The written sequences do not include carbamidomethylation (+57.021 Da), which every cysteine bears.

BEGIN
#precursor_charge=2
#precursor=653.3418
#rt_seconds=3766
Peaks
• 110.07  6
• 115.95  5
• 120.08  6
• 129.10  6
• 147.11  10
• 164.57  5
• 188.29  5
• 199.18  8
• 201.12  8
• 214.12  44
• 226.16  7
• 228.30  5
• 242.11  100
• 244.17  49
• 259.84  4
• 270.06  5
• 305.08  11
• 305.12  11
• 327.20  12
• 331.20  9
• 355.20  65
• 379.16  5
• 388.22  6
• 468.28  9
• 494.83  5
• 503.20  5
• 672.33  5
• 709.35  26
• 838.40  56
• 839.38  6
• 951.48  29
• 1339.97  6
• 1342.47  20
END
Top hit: (fo)-NVLIESSFGSPK
Est. probability: 0.85
Could also be: anything else (0.15)
Molecular formula: C58H92N14O20
Mass error: +6.0 ppm
Intensity explained: 79%
Backbone bonds with an ion: 8 of 11
Protein: Heat shock protein 60 (SMACR_02337, A0A8S8ZTK5)
Residues: 60-71
Organism: Sordaria macrospora
Order not shown by the fragments: N1-V2, S6-F8
What each peak is:
y1 147.11
y2 244.17
y3 331.20
y4 388.22
y7 709.35
y8 838.40
y9 951.48
b2 242.11
b3 355.20
b4 468.28
y1-H2O 129.10
y2-H2O 226.16
a2 214.12
a3 327.20
SSFG internal 379.16
imm(F) 120.08

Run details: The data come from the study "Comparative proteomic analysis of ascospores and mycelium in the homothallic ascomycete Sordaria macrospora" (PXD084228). Derived from Sordaria macrospora. Conditions of this sample: genotype: wild type; medium: SWG medium. The protein sample was treated with trypsin for digestion. MS instrument: Q Exactive HF | fragmentation: HCD.